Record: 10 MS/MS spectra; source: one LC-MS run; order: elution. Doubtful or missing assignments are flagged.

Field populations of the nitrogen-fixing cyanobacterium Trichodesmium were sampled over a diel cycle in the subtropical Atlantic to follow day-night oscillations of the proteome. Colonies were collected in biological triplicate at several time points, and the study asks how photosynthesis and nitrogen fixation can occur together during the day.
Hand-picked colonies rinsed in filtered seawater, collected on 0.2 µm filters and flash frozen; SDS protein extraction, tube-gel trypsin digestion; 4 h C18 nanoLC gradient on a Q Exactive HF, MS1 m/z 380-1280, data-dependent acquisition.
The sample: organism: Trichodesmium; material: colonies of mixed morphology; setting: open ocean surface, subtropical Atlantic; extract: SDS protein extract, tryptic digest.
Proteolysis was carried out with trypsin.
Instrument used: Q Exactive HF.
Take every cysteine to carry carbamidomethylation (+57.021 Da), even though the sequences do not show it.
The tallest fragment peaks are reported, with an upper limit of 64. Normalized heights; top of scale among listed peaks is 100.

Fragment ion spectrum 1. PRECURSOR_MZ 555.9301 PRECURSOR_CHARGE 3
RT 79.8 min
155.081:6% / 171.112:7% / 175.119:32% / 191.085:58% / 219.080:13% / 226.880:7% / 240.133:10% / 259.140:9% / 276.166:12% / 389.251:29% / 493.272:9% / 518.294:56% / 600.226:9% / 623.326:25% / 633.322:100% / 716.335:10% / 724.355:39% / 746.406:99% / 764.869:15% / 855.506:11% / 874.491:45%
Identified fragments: b2-CH4SO (155.081); a2 (191.085); b2 (219.080); y2-NH3 (259.140); y2 (276.166); y3 (389.251); y8-NH3^2 (493.272); y4 (518.294); b6-CH4SO (600.226); y10^2 (623.326); y5 (633.322); y12^2 (724.355); y6 (746.406); y7 (874.491)
Rank 1: M(+15.99)ASDNEQKLDELSR(+14.02) [75%] / M(+15.99)ASDNEQKLDE(+14.02)LSR [10%] / other [15%]

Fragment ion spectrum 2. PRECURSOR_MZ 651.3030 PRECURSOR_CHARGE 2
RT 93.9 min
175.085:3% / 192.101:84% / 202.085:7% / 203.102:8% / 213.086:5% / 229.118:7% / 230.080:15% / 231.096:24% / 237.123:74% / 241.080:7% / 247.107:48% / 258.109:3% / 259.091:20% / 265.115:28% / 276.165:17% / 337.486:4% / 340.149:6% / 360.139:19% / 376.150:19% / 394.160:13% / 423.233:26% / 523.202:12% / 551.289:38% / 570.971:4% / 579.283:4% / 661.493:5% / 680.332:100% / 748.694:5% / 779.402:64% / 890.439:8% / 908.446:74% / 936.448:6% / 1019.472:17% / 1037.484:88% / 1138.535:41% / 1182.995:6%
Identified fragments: int TE-CO (203.102); int TE-H2O (213.086); int EV (229.118); int TE (231.096); a2 (237.123); int EE-H2O (241.080); b2-H2O (247.107); int EQ (258.109); int EE (259.091); b2 (265.115); y2 (276.165); int TEE (360.139); b3-H2O (376.150); b3 (394.160); y3 (423.233); b4 (523.202); y4 (551.289); y5 (680.332); y6 (779.402); y7-H2O (890.439); y7 (908.446); y8-H2O (1019.472); y8 (1037.484); y9 (1138.535)
Rank 1: YTEEVEQFRT [99%]
Mods: none; Intensity explained: 84%; Residues whose order the peaks leave open: R9-T10

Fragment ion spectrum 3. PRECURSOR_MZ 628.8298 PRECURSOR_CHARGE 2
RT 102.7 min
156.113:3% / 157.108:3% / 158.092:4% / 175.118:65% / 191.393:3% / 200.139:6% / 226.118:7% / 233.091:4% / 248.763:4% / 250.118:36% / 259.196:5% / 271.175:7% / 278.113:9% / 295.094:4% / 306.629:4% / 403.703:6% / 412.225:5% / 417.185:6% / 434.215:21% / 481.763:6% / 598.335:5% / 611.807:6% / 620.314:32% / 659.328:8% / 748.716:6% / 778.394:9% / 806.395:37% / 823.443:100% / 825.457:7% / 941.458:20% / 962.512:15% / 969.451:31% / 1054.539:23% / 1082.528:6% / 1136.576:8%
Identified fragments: y1-H2O (157.108); y1-NH3 (158.092); y1 (175.118); int PQ (226.118); a2 (250.118); y2-NH3 (271.175); b2 (278.113); b6^2 (403.703); y6^2 (412.225); b3-NH3 (417.185); b3 (434.215); y7-NH3^2 (481.763); y4 (598.335); prec-NH3^2 (620.314); b5 (659.328); a6 (778.394); b6 (806.395); y6 (823.443); a7 (941.458); y7-NH3 (962.512); b7 (969.451); a8 (1054.539); b8 (1082.528)
Rank 1: NYRPQFYIR [99%]
Mods: none; Intensity explained: 88%; Residues whose order the peaks leave open: N1-Y2, P4-Q5

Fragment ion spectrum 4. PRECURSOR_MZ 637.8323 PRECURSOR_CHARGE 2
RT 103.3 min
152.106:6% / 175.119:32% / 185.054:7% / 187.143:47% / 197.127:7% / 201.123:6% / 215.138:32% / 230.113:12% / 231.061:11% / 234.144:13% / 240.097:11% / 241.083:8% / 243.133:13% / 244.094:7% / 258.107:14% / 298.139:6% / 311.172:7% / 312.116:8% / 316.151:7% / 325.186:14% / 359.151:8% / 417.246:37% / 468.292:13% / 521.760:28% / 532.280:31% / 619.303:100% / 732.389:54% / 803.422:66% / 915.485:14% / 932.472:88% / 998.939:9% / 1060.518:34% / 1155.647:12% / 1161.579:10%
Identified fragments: no assignments
Rank 1: unknown

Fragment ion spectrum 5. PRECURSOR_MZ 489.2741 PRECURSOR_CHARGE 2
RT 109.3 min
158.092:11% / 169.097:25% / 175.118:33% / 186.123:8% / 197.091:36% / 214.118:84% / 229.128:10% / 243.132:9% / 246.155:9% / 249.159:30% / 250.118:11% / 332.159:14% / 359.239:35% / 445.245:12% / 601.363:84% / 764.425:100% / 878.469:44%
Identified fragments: y1-NH3 (158.092); y1 (175.118); a2 (186.123); b2-NH3 (197.091); b2 (214.118); y2-NH3 (229.128); int IE (243.132); y2 (246.155); y3 (359.239); y5 (601.363); y6 (764.425); y7 (878.469)
Rank 1: VNYIELAR [99%]
Mods: none; Intensity explained: 83%; Residues whose order the peaks leave open: I4-E5

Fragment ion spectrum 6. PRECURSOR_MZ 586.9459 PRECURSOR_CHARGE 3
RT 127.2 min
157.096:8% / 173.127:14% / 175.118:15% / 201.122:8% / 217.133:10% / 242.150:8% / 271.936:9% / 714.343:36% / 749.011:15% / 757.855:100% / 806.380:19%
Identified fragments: int SI-CO (173.127); y1 (175.118); int SI (201.122); a2 (217.133); int IQ (242.150); y13^2 (714.343); y14^2 (757.855); y15^2 (806.380)
Rank 1: FPSSSDLESVQGSIQR + a sodium ion in place of a proton (+21.982 Da) (site open) [40%] / other [60%]

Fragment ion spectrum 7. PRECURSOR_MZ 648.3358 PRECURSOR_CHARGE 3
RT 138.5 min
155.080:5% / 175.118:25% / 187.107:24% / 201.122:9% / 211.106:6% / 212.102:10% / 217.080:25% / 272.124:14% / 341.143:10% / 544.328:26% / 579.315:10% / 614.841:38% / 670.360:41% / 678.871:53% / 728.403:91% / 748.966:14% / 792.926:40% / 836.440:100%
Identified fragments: no assignments
Rank 1: no confident match

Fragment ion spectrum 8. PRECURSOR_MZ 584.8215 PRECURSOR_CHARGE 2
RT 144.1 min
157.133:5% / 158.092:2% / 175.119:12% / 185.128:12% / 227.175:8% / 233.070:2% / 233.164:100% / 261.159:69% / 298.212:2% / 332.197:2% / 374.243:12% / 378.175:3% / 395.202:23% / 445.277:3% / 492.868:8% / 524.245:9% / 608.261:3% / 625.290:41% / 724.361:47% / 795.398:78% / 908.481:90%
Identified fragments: int LA-CO (157.133); y1-NH3 (158.092); y1 (175.119); int LA (185.128); int LL (227.175); a2 (233.164); b2 (261.159); int LLA (298.212); b3 (374.243); y3-NH3 (378.175); y3 (395.202); b4 (445.277); y4 (524.245); y5-NH3 (608.261); y5 (625.290); y6 (724.361); y7 (795.398); y8 (908.481)
Rank 1: FLLAVTT(+27.99)GYR [85%] / other [15%]
Mods: formylation on T7; Intensity explained: 98%; Residues whose order the peaks leave open: F1-L2, G8-Y9

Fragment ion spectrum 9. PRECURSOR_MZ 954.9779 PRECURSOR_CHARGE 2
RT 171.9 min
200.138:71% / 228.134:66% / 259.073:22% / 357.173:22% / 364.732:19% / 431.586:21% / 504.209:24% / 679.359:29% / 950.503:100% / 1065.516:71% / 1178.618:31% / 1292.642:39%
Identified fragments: a2 (200.138); b2 (228.134); b3 (357.173); b4 (504.209); y8 (950.503); y9 (1065.516); y10 (1178.618); y11 (1292.642)
Rank 1: NIEM(+15.99)LNLDGSLFTQQR(+14.02) [20%] / NIEM(+15.99)LNLD(+14.02)GSLFTQQR [10%] / other [70%]

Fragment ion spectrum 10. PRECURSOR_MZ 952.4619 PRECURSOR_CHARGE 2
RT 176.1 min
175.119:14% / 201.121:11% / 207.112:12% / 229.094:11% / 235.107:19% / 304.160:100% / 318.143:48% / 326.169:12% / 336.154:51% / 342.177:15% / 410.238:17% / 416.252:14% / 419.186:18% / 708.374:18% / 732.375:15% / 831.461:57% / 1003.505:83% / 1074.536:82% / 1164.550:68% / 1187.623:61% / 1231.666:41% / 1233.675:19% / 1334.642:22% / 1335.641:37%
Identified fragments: no assignments
Rank 1: no reliable match